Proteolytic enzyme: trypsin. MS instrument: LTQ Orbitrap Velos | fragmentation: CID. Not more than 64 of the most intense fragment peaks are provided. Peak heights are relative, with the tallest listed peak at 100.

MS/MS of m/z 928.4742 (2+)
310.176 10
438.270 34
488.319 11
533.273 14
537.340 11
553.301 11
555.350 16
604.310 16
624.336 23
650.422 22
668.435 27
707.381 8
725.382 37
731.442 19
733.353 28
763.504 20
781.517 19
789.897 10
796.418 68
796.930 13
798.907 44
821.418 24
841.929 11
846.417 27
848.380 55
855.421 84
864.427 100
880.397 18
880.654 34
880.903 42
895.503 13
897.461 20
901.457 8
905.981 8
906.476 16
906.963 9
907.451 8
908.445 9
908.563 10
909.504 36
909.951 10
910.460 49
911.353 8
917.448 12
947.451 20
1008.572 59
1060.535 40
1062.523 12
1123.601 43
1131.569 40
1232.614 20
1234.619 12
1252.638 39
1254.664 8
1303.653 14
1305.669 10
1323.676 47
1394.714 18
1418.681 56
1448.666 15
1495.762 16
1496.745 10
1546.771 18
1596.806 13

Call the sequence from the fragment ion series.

The precursor's neutral mass is 1854.934 Da, given m/z 928.4742 and charge 2+.

y series read C-terminus first; origin at water plus a proton (19.018):
y2 310.176: +291.158 = perhaps K + Y (order unknown)
y3 438.270: +128.094 = K
y4 553.301: +115.031 = D
y5 624.336: +71.035 = A
y6 725.382: +101.046 = T
y7 796.418: +71.036 = A
y8 909.504: +113.086 = L/I
y9 1008.572: +99.068 = V
y10 1123.601: +115.029 = D
y11 1252.638: +129.037 = E
y12 1323.676: +71.038 = A
y13 1394.714: +71.038 = A
y14 1495.762: +101.048 = T
y15 1596.806: +101.044 = T
Last y ion to MH+: 259.14 = perhaps K + M (order unknown)

Starting from a proton (1.007), the b series reads from the N-terminus:
b ion 533.273: +532.266 = an unread stretch
b ion 604.310: +71.037 = A
b ion 733.353: +129.043 = E
b ion 848.380: +115.027 = D
b ion 947.451: +99.071 = V
b ion 1060.535: +113.084 = L/I
b ion 1131.569: +71.034 = A
b ion 1232.614: +101.045 = T
b ion 1303.653: +71.039 = A
b ion 1418.681: +115.028 = D
b ion 1546.771: +128.090 = K
The whole peptide (MH+ - H2O) lies 291.16 above the last b ion, matching perhaps K + Y (order unknown)

Reading, N- to C-terminus: [259.14 Da]TTAAEDVLATADK[291.158 Da] (unresolved stretches are given as masses). Any L could be I.

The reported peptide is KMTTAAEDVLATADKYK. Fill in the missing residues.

259.14 Da is KM, whose residues add up to 259.135.
291.158 Da is YK, whose residues add up to 291.158.
Whole peptide: calculated 1854.940 Da, measured 1854.934.

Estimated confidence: very high
Marked peaks:
310.176: y2 +YK
438.270: y3 +K
553.301: y4 +D
624.336: y5 +A
725.382: y6 +T
796.418: y7 +A
909.504: y8 +L
1008.572: y9 +V
1123.601: y10 +D
1252.638: y11 +E
1323.676: y12 +A
1394.714: y13 +A
1495.762: y14 +T
1596.806: y15 +T
798.907: y15++
864.427: y16++ +M
533.273: b5
604.310: b6 +A
733.353: b7 +E
848.380: b8 +D
947.451: b9 +V
1060.535: b10 +L
1131.569: b11 +A
1232.614: b12 +T
1303.653: b13 +A
1418.681: b14 +D
1546.771: b15 +K
855.421: b16++ +Y
1234.619: y11-H2O
1305.669: y12-H2O
789.897: y15-H2O++
846.417: b16-H2O++